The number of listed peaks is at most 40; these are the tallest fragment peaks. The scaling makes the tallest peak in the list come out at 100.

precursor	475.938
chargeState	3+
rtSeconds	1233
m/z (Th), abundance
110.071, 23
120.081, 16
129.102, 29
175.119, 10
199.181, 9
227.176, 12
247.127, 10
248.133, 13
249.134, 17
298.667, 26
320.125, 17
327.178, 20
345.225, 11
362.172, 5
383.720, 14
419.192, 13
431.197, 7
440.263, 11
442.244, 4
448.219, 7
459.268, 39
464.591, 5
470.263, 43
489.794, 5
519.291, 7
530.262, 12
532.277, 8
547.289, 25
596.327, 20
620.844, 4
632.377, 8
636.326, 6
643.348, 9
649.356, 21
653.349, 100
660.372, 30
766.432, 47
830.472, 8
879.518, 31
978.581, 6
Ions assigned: 175.119 [y1] | 345.225 [y3] | 459.268 [y4] | 596.327 [y5] | 298.667 [y5^2] | 653.349 [y6] | 327.178 [y6^2] | 766.432 [y7] | 383.720 [y7^2] | 879.518 [y8] | 440.263 [y8^2] | 978.581 [y9] | 489.794 [y9^2] | 620.844 [y11^2] | 649.356 [y12^2] | 448.219 [b4] | 547.289 [b5] | 660.372 [b6] | 830.472 [b8] | 442.244 [y4-17] | 636.326 [y6-17] | 431.197 [b4-17] | 530.262 [b5-17] | 643.348 [b6-17] | 519.291 [a5] | 632.377 [a6] | 470.263 [precursor-17^3] | 199.181 [internal-LI-28] | 227.176 [internal-LI] | 320.125 [internal-GDF] | 362.172 [internal-DFV] | 419.192 [internal-GDFV] | 110.071 [H immonium] | 120.081 [F immonium]
Putative peptide: KGDFVLIGHNGIR (prob. 99%)
Chemical formula: C64H104N20O17; Cleavages seen: 10 of 12; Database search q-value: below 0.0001

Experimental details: Species listed for the study: Nitratidesulfovibrio vulgaris str. Hildenborough and Methanococcus maripaludis S2. Experimental condition: treatment: monoculture; material: whole cells; medium: CCMA medium, anaerobic, 37 °C; time: stationary phase. Proteolytic enzyme: trypsin. For these measurements the instrument was Orbitrap Exploris 480 and fragmentation was done by HCD.